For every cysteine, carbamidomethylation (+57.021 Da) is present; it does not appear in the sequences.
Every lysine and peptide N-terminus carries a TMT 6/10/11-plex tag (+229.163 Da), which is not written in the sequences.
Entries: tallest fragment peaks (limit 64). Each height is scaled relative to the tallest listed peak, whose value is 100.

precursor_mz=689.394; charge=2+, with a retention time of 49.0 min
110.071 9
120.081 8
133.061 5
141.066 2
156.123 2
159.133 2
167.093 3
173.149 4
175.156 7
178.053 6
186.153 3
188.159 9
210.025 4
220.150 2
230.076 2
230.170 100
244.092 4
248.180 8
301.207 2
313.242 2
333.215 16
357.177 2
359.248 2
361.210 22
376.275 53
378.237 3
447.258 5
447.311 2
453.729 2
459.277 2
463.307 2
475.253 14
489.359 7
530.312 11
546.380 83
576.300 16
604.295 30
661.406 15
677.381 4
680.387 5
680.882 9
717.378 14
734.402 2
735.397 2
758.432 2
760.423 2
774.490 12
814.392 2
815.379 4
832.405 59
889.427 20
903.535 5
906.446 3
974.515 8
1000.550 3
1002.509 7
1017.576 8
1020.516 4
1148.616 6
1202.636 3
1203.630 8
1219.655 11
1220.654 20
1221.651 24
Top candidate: MNELDGIK (0.99)
Mods: only the fixed ones | Share of listed intensity explained: 73% | Backbone bonds with an ion: 7 of 7 | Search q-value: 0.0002 | Order taken from the database: none
Explained peaks:
110.071 9 none
120.081 8 none
133.061 5 none
141.066 2 none
156.123 2 none
159.133 2 none
167.093 3 none
173.149 4 none
175.156 7 none
178.053 6 none
186.153 3 none
188.159 9 none
210.025 4 none
220.150 2 none
230.076 2 none
230.170 100 cleaved tag
244.092 4 internal NE
248.180 8 none
301.207 2 none
313.242 2 none
333.215 16 a1
357.177 2 internal NEL
359.248 2 y1-NH3
361.210 22 b1
376.275 53 y1
378.237 3 none
447.258 5 a2
447.311 2 none
453.729 2 none
459.277 2 none
463.307 2 none
475.253 14 b2
489.359 7 y2
530.312 11 none
546.380 83 y3
576.300 16 a3
604.295 30 b3
661.406 15 y4
677.381 4 none
680.387 5 precursor-H2O^2+
680.882 9 precursor-NH3^2+
717.378 14 b4
734.402 2 none
735.397 2 none
758.432 2 none
760.423 2 none
774.490 12 y5
814.392 2 b5-H2O
815.379 4 b5-NH3
832.405 59 b5
889.427 20 b6
903.535 5 y6
906.446 3 none
974.515 8 a7
1000.550 3 y7-NH3
1002.509 7 b7
1017.576 8 y7
1020.516 4 none
1148.616 6 none
1202.636 3 none
1203.630 8 none
1219.655 11 none
1220.654 20 none
1221.651 24 none

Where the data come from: enzyme=trypsin.